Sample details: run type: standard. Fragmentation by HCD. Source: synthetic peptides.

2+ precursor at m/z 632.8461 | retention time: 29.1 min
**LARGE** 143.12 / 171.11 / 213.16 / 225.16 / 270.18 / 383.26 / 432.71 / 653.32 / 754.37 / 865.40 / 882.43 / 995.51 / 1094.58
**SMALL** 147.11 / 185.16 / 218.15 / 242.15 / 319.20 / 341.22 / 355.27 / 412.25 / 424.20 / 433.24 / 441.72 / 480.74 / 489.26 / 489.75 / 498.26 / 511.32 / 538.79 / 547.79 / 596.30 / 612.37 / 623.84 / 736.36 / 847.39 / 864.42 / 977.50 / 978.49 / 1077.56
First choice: AVVLQTGYNTAK
Certainty: confident, 99%
PTMs: none
Molecular formula: C56H93N15O18
Calculated mass: 1263.6823 Da
Error: -3.7 ppm
Cleavages seen: 10 of 11
Observed mass: 1263.678 Da
Residues whose order the peaks leave open: A1-V2
Fragment annotation: 270.18 is b3+, 754.37 is y7+, 882.43 is y8+, 995.51 is y9+, 171.11 is b2+, 653.32 is y6+, 143.12 is a2+, 1094.58 is y10+, 865.40 is y8-NH3+, 383.26 is b4+, 213.16 is int. VL, 432.71 is y8-H2O++, 185.16 is int. VL-CO, 864.42 is y8-H2O+, 441.72 is y8++, 538.79 is y10-H2O++, 498.26 is y9++, 547.79 is y10++, 489.26 is y9-H2O++, 242.15 is int. LQ, 355.27 is a4+, 341.22 is int. VLQ, 596.30 is y5+, 623.84 is parent-H2O++, 433.24 is y4+, 977.50 is y9-H2O+, 978.49 is y9-NH3+, 612.37 is b6+, 489.75 is y9-NH3++, 511.32 is b5+, 218.15 is y2+, 319.20 is y3+, 736.36 is y7-H2O+, 147.11 is y1+, 1077.56 is y10-NH3+